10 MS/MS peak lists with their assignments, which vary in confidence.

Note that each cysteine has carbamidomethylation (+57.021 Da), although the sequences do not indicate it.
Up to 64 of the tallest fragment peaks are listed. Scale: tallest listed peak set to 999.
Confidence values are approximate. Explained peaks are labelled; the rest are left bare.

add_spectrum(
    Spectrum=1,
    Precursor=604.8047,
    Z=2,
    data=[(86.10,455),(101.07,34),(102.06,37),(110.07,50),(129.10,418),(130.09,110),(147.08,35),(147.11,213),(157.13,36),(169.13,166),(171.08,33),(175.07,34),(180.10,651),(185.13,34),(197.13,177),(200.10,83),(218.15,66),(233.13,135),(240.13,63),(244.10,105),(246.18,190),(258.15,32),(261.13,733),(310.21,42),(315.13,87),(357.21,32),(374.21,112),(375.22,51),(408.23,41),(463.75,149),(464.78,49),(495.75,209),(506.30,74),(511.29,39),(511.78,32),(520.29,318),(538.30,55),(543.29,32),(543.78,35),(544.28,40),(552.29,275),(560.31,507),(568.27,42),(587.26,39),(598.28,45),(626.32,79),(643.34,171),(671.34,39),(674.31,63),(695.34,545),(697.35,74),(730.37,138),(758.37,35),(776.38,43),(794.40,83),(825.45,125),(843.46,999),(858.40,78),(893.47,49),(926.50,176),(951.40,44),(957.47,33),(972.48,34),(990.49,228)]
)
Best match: not identified

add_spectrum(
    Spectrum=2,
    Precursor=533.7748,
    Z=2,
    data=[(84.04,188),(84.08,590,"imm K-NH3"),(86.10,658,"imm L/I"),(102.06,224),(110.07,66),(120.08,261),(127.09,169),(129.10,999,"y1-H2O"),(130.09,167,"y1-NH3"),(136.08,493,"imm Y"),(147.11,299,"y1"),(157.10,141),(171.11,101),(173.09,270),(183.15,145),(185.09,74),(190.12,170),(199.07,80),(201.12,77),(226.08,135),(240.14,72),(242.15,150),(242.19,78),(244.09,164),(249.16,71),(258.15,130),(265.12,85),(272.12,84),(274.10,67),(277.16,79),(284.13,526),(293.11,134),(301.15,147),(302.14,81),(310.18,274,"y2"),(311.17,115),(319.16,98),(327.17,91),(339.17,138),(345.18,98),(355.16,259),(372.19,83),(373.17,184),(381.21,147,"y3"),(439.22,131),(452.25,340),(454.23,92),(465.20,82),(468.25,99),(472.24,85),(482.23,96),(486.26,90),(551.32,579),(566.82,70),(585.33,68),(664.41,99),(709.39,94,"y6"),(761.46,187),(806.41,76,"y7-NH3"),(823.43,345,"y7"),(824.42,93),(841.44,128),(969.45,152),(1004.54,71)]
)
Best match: KN(deam)NTNLAYK (prob. 65%); alternatively KNN(deam)TNLAYK (prob. 20%); alternatively another sequence or form (prob. 15%)

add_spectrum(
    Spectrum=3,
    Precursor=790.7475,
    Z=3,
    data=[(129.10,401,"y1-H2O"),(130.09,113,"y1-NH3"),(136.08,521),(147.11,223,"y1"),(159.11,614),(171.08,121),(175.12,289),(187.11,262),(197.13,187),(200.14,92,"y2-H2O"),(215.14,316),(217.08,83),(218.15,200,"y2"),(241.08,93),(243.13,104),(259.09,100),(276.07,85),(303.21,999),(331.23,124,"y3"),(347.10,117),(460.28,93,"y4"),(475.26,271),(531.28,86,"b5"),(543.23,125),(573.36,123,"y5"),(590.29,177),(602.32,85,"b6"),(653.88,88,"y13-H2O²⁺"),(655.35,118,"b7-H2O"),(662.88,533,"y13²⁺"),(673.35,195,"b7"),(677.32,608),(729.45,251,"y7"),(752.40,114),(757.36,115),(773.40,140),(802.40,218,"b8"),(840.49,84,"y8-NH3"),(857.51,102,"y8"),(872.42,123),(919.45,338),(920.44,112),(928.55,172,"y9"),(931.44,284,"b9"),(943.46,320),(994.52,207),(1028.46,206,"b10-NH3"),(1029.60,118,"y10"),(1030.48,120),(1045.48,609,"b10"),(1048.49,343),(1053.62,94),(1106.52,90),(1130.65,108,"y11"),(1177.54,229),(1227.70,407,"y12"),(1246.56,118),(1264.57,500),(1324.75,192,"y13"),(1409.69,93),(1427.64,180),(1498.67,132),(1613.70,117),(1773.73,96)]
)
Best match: KTVSDAAEENPPTTAQGVLEIAK at M+1 (prob. 90%)
Order taken from the database: K1-D5, G17-V18

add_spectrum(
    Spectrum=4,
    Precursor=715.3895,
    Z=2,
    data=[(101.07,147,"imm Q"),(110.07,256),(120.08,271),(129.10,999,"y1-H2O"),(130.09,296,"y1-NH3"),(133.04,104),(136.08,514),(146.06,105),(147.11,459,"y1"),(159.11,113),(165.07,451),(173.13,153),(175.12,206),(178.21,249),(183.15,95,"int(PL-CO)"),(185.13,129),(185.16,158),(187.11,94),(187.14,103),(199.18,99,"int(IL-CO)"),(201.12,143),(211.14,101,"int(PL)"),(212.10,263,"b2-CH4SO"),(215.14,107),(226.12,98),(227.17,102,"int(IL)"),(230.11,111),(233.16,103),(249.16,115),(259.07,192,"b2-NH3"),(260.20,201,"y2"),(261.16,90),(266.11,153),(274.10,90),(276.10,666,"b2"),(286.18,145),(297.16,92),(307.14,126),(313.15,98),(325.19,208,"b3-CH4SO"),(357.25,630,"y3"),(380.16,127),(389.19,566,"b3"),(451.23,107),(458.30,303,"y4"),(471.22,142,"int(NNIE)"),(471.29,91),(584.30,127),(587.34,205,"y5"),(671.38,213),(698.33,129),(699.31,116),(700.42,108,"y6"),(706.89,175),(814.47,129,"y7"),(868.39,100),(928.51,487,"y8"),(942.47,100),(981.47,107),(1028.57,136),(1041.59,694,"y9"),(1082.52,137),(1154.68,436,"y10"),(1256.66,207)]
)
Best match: M(ox)QILNNIETPLK (prob. 99%)
Order taken from the database: M1-Q2

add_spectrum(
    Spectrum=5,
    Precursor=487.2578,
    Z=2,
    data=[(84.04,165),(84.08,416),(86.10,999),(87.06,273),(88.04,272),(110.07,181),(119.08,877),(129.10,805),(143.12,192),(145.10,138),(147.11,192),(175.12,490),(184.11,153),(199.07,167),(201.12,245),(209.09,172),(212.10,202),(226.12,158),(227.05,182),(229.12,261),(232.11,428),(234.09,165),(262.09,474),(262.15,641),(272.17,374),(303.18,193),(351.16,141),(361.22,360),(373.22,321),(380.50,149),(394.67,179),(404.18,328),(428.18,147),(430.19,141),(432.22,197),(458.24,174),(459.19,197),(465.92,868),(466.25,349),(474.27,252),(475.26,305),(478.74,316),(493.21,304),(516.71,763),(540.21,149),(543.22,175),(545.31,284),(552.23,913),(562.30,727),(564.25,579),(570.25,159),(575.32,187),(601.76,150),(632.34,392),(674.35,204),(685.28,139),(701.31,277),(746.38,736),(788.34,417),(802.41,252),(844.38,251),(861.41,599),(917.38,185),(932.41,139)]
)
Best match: no confident match

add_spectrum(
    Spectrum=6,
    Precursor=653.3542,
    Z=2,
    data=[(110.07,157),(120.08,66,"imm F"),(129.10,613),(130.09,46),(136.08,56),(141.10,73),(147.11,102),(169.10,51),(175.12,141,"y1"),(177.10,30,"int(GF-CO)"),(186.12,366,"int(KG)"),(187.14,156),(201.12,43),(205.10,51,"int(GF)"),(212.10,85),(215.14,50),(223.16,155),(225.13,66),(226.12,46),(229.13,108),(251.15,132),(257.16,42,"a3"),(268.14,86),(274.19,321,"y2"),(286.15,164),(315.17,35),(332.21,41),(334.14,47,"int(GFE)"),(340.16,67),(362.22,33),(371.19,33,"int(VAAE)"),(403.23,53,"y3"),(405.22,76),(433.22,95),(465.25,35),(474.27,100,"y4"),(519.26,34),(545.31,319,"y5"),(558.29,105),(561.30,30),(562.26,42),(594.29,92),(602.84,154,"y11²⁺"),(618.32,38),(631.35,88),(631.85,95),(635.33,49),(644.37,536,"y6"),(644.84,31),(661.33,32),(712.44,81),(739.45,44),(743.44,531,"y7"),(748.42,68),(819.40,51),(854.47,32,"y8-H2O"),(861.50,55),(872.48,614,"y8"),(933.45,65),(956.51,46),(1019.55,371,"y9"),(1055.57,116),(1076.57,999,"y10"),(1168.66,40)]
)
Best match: (ac)-GKGFEVVAAEVR at M+2 (prob. 90%)
Order taken from the database: none

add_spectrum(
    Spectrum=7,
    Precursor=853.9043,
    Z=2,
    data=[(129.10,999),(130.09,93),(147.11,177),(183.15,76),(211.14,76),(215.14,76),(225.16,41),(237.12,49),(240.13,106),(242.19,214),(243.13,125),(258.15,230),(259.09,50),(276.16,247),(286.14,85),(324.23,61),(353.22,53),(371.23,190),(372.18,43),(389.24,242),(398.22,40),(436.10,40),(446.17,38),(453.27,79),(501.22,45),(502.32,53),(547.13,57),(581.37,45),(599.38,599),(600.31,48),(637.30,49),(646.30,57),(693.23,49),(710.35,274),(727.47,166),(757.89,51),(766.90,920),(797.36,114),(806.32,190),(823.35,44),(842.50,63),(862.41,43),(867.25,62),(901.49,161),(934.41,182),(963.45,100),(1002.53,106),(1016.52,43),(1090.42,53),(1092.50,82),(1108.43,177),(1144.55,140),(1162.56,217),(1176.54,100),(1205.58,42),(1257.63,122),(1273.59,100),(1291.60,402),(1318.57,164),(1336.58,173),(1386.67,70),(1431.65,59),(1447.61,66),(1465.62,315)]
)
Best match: unidentified

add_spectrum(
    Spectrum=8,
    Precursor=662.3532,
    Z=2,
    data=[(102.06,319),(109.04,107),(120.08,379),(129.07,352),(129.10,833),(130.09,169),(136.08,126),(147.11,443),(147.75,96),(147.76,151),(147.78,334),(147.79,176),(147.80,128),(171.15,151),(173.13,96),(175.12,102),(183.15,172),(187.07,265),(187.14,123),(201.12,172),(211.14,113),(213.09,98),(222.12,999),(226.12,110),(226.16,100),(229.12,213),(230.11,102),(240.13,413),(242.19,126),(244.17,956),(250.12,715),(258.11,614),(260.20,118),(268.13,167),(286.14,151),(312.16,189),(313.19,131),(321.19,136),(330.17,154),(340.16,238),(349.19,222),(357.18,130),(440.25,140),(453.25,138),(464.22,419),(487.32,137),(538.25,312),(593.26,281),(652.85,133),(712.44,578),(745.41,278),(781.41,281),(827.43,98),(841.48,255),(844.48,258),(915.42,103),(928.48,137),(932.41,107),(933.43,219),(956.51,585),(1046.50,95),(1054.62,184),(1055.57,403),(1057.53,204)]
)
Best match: unknown

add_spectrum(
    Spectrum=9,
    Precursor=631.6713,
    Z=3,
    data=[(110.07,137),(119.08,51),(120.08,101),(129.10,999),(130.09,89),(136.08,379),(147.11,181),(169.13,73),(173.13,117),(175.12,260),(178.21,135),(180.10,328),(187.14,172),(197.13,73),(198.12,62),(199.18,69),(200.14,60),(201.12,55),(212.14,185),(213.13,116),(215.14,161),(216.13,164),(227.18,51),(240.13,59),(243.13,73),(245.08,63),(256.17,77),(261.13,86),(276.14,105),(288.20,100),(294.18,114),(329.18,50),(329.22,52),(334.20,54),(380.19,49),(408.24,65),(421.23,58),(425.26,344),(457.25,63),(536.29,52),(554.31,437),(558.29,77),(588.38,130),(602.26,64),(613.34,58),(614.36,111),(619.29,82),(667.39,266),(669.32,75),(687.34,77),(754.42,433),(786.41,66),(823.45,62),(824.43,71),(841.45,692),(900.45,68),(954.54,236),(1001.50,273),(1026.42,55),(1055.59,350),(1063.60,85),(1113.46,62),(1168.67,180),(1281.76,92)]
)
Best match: not identified

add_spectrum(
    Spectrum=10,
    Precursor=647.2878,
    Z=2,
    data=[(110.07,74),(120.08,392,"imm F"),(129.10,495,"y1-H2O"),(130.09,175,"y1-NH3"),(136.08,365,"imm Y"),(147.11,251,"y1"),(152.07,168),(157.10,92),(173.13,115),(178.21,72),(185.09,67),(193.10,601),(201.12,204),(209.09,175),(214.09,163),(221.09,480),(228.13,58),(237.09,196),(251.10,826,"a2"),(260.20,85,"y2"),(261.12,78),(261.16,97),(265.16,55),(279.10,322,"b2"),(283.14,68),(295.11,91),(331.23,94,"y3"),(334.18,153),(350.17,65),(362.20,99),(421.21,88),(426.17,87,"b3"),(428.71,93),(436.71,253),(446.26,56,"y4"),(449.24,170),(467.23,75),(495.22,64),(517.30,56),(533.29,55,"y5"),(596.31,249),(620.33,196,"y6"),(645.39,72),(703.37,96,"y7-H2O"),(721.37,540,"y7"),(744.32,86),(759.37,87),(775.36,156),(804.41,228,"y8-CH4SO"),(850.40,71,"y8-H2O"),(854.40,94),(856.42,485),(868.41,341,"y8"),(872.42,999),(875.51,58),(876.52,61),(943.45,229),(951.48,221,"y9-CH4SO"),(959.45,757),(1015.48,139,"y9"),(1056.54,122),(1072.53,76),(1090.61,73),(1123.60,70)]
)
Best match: DYFM(ox)TSSDALK (prob. 99%)
Order taken from the database: D1-Y2

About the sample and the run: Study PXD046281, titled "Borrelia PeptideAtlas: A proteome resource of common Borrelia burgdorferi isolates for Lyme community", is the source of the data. Source organism: Borreliella burgdorferi. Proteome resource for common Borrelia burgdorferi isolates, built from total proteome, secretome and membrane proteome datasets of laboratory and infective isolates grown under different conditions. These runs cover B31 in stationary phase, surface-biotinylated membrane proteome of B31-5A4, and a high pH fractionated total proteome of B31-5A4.